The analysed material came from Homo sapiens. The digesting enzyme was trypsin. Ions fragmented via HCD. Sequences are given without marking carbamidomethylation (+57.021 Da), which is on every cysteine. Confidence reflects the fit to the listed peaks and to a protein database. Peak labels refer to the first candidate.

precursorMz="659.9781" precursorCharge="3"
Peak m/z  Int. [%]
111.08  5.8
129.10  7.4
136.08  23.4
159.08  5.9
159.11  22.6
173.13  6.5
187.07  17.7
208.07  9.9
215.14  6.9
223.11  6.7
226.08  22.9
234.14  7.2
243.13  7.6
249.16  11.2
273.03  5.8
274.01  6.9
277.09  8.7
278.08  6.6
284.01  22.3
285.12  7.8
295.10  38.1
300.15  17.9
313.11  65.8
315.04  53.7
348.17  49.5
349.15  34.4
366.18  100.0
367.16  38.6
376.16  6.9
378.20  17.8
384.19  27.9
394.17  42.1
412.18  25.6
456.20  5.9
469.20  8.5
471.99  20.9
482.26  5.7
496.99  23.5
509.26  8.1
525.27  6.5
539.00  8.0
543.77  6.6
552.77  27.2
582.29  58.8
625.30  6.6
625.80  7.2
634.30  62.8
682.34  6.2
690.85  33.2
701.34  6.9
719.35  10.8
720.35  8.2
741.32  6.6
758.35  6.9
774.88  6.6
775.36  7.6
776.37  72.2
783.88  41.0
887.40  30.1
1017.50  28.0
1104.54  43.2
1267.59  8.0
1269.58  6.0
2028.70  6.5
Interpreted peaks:
129.10,y1-H2O+
136.08,immonium Y
159.08,int(GE-CO)
187.07,int(GE)
208.07,b2-H2O+
215.14,int(EI-CO)
226.08,b2+
234.14,y2+
243.13,int(EI)
285.12,a3+
295.10,b3-H2O+
300.15,int(GEI)
313.11,b3+
349.15,int(GFGS)
378.20,y4+
384.19,a4+
394.17,b4-H2O+
412.18,b4+
469.20,b5+
509.26,y10++
525.27,y5+
543.77,y11-H2O++
552.77,y11++
582.29,y6+
625.30,y12-H2O++
625.80,y12-NH3++
634.30,y12++
682.34,y13-NH3++
690.85,y13++
701.34,y7-H2O+
719.35,y7+
758.35,y8-H2O+
774.88,y15-H2O++
775.36,y15-NH3++
776.37,y8+
783.88,y15++
887.40,y9-NH3+
1017.50,y10+
1104.54,y11+
1267.59,y12+
Suggested sequence: [-17.0265]-QNSVGEIYSLQGHGFGSSK
Assignment confidence: near certain
Modifications: cyclisation to pyroglutamate on the N-terminus | Elemental formula: C86H128N24O30 | Calculated monoisotopic mass: 1976.9228 Da | Intensity explained: 66% | Taxon: Homo sapiens | Measured neutral mass: 1976.912 Da | Order not shown by the fragments: Q1-N2, L10-Q11, G16-S17, S18-K19